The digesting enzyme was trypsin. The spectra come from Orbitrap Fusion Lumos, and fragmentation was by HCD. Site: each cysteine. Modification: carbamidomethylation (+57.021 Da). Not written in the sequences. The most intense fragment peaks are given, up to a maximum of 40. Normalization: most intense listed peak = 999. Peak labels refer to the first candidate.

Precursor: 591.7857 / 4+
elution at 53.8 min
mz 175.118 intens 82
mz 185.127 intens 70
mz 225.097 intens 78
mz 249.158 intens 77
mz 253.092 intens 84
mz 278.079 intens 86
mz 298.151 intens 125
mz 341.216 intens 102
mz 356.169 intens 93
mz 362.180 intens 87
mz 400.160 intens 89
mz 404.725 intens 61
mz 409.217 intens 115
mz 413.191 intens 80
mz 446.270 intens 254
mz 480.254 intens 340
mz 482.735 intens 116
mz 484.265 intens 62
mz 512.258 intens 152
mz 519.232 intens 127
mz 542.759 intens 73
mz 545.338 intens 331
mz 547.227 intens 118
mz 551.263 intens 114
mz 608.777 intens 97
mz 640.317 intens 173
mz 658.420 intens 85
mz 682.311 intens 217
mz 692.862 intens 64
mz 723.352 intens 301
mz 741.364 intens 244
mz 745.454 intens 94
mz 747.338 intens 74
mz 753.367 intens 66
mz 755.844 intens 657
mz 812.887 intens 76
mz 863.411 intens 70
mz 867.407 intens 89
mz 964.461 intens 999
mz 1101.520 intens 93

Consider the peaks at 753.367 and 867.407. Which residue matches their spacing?
The spacing comes out at 114.040. That corresponds to asparagine (N), residue mass 114.043.

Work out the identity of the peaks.
175.12 = y1 | 409.22 = y3 | 480.25 = y4 | 753.37 = y6 | 867.41 = y7 | 964.46 = y8 | 482.74 = y8^2 | 1101.52 = y9 | 551.26 = y9^2 | 608.78 = y10^2 | 682.31 = y11^2 | 755.84 = y12^2 | 356.17 = b3 | 413.19 = b4 | 512.26 = b5 | 640.32 = b6 | 741.36 = b7 | 747.34 = y12-NH3^2 | 723.35 = b7-H2O | 362.18 = b7-H2O^2 | 484.27 = a5 | 185.13 = int. IA | 225.10 = int. DH-CO | 253.09 = int. DH | 400.16 = int. FDH | 547.23 = int. FFDH

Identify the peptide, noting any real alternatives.
  FAHGVQTLFFDHPNCIAFSR 99%

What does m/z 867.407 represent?
mz=867.407; ion=y7; description=the last 7 residues (NCIAFSR), charge 1+